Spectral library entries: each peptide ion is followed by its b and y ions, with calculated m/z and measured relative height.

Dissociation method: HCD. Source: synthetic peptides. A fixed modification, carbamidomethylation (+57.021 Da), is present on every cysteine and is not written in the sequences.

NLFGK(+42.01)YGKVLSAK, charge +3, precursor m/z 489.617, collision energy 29
147.113: 5 y1;
218.150: 3 y2;
228.134: 14 b2;
305.182: 5 y3;
375.203: 13 b3;
418.266: 3 y4;
433.261: 3 y8++;
517.334: 3 y5;
518.313: 9 y9++;
546.824: 45 y10++;
620.358: 100 y11++;
625.351: 6 b11++;
645.429: 1 y6;
676.900: 6 y12++;
702.451: 9 y7;
865.514: 14 y8;
1035.620: 1 y9;
1092.641: 1 y10

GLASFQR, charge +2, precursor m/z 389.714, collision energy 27
171.113: 28 b2;
175.119: 6 y1;
242.150: 4 b3;
303.178: 4 y2;
450.246: 14 y3;
537.278: 42 y4;
608.315: 100 y5

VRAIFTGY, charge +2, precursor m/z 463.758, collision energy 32
182.081: 100 y1;
239.103: 50 y2;
256.177: 7 b2;
327.214: 7 b3;
340.150: 5 y3;
344.711: 2 b6++;
440.298: 28 b4;
587.366: 35 b5;
688.414: 26 b6;
745.436: 54 b7;
827.441: 2 y7

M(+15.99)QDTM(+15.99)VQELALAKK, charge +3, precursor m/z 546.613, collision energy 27
147.113: 31 y1;
265.687: 4 y5++;
275.208: 17 y2;
276.101: 28 b2;
322.229: 7 y6++;
346.245: 24 y3;
386.750: 7 y7++;
391.128: 7 b3;
450.779: 17 y8++;
459.329: 32 y4;
492.176: 12 b4;
500.314: 18 y9++;
530.366: 87 y5;
573.831: 15 y10++;
624.355: 72 y11++;
639.211: 77 b5;
643.450: 65 y6;
681.869: 83 y12++;
738.280: 31 b6;
772.493: 100 y7;
866.338: 7 b7;
900.551: 30 y8;
995.381: 17 b8;
999.620: 7 y9;
1108.465: 3 b9

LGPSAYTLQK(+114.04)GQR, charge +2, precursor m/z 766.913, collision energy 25
171.113: 2 b2;
175.119: 5 y1;
303.178: 4 y2;
360.199: 20 y3;
426.235: 14 b5;
589.298: 12 b6;
589.817: 4 y9++;
602.337: 19 y4;
681.860: 100 y11++;
690.346: 6 b7;
710.371: 51 y12++;
730.395: 25 y5;
843.480: 25 y6;
944.527: 48 y7;
1107.591: 56 y8;
1173.626: 8 b10;
1178.628: 15 y9;
1265.660: 8 y10

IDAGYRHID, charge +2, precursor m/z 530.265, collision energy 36
229.118: 42 b2;
247.129: 9 y2;
300.155: 3 b3;
352.180: 1 y5++;
357.177: 1 b4;
380.690: 7 y6++;
384.188: 13 y3;
407.204: 8 b7++;
416.209: 19 y7++;
473.723: 13 y8++;
540.289: 10 y4;
676.341: 16 b6;
703.352: 11 y5;
760.374: 39 y6;
813.400: 41 b7;
831.411: 90 y7;
946.438: 100 y8

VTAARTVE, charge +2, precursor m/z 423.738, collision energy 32
148.060: 6 y1;
201.123: 16 b2;
374.203: 1 y7++;
499.299: 5 b5;
504.278: 5 y4;
575.315: 24 y5;
600.346: 6 b6;
646.352: 100 y6;
699.415: 2 b7;
747.400: 72 y7

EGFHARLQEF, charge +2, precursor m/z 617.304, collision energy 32
166.086: 60 y1;
187.071: 13 b2;
450.738: 67 y7++;
470.243: 30 b8++;
471.199: 8 b4;
534.765: 20 b9++;
552.783: 11 y9++;
692.373: 24 y5;
698.337: 9 b6;
763.410: 100 y6;
811.421: 11 b7;
900.469: 50 y7;
939.480: 17 b8;
1068.522: 7 b9